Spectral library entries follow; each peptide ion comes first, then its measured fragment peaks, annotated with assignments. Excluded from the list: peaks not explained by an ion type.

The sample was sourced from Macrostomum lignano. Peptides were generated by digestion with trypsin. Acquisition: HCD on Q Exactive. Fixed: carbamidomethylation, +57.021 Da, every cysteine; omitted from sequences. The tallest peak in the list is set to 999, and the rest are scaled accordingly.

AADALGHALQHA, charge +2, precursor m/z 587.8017
101.071 (87) "imm Q"
110.072 (999) "imm H"
115.087 (330) "a2"
143.081 (237) "b2"
209.104 (98) "y2-H2O"
227.114 (453) "y2"
258.109 (553) "b3"
266.125 (135) "GHA internal"
300.156 (539) "DAL internal"
329.146 (197) "b4"
338.146 (93) "y3-NH3"
367.191 (115) "y7 2+"
379.209 (128) "LQH internal"
539.293 (97) "y5"
707.348 (87) "b8"
733.372 (161) "y7"
P(correct): 99%